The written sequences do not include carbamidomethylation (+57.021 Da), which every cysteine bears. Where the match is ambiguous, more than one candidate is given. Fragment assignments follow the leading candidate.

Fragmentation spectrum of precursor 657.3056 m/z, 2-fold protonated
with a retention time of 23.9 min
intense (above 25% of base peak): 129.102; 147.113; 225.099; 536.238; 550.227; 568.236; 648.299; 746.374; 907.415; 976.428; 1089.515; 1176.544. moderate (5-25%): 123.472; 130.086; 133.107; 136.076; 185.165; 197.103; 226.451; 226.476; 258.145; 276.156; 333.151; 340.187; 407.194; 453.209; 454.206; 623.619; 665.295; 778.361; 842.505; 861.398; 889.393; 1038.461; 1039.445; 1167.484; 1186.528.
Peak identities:
147.113: y1 +K
276.156: y2 +E
407.194: y3 +M
536.238: y4 +E
746.374: y6 +PI
861.398: y7 +D
976.428: y8 +D
1089.515: y9 +I
1176.544: y10 +S
225.099: b2 +HS
453.209: b4 +ID
568.236: b5 +D
665.295: b6 +P
333.151: b6++
778.361: b7 +I
907.415: b8 +E
454.206: b8++
1038.461: b9 +M
1167.484: b10 +E
129.102: y1-H2O
130.086: y1-NH3
258.145: y2-H2O
550.227: b5-H2O
889.393: b8-H2O
197.103: a2
648.299: precursor-H2O++
340.187: int. PIE
Ranking:
* HSIDDPIEMEK: 99%
Mods: none
Chemical formula: C55H88N14O21S
Calculated monoisotopic mass: 1312.5969 Da
Intensity explained: 88%
Backbone bonds with an ion: 10 of 10
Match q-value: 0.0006
Precursor neutral mass: 1312.597 Da

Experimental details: Enzyme: trypsin. Acquisition details: instrument orbitrap, fragmentation HCD.